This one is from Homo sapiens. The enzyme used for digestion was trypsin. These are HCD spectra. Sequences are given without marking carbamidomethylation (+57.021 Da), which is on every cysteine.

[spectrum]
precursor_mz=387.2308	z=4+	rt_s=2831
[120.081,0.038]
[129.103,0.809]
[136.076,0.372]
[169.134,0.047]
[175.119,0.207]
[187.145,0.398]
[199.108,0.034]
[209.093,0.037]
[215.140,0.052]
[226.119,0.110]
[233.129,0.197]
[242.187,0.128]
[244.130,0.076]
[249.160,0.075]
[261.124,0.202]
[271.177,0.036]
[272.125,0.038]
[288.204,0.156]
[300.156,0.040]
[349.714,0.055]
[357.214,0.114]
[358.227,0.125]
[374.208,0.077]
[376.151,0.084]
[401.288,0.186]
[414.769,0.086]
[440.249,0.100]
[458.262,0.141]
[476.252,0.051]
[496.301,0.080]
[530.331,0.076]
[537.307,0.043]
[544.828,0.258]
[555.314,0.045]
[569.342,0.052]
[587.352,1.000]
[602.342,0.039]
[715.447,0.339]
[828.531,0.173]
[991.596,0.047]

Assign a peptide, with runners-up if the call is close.
TLKDPYLKGELLR
Posterior probability: 99%

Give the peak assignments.
imm Y = 136.076, y1 = 175.119, a2 = 187.145, b2 = 215.140, int(PY-CO) = 233.129, int(LK) = 242.187, int(KD) = 244.130, int(PY) = 261.124, y2-NH3 = 271.177, y2 = 288.204, int(GEL) = 300.156, y6-NH3²⁺ = 349.714, int(LKD) = 357.214, y6²⁺ = 358.227, int(PYL) = 374.208, int(DPY) = 376.151, y3 = 401.288, y7²⁺ = 414.769, b4-H2O = 440.249, b4 = 458.262, y8²⁺ = 496.301, y4 = 530.331, b5-H2O = 537.307, y9²⁺ = 544.828, b5 = 555.314, y5-H2O = 569.342, y5 = 587.352, y10²⁺ = 602.342, y6 = 715.447, y7 = 828.531, y8 = 991.596

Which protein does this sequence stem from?
Nuclear RNA export factor 2 (NXF2, Q9GZY0), residues 449 to 461.

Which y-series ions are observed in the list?
y1, y2, y3, y4, y5, y6, y7, y8, y9 and y10.